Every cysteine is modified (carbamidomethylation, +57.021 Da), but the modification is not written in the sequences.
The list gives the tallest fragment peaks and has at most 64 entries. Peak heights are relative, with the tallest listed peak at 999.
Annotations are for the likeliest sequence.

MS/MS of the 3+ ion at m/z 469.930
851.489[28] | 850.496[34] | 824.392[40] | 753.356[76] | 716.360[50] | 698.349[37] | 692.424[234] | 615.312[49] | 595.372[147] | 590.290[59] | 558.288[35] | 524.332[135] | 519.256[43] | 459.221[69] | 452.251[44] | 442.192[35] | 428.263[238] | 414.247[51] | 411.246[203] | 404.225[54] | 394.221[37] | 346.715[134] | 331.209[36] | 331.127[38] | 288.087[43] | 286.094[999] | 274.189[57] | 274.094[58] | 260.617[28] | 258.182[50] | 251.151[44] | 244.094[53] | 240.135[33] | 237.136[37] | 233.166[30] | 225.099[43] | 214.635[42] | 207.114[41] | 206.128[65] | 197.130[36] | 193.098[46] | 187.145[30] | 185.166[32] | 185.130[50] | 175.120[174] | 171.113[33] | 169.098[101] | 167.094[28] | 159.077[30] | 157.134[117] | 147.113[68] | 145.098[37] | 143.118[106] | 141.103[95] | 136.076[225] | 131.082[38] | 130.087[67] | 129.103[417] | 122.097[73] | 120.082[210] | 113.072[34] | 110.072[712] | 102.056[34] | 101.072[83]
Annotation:
175.120  y1+
274.189  y2+
411.246  y3+
206.128  y3++
524.332  y4+
595.372  y5+
692.424  y6+
346.715  y6++
850.496  y8+
459.221  b4+
558.288  b5+
615.312  b6+
716.360  b7+
394.221  y3-NH3+
442.192  b4-NH3+
698.349  b7-H2O+
331.127  int. SDQ
101.072  Imm-Q
110.072  Imm-H
Peptide matches:
  KSDQVGTPAIHVR (prob. 0.99)
Mods: none; Chemical formula: C60H102N20O19; Theoretical neutral mass: 1406.7630 Da; Share of listed intensity explained: 36%; Backbone bonds with an ion: 9 of 12; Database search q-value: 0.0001; Taxon: Kuenenia stuttgartiensis; Residues whose order the peaks leave open: K1-Q4

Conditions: The study's record names Candidatus Kuenenia stuttgartensis and Candidatus Brocadia sapporoensis. Recorded for this sample: material: enrichment culture biomass. The protease here was trypsin. For these measurements the instrument was Q Exactive and fragmentation was done by HCD.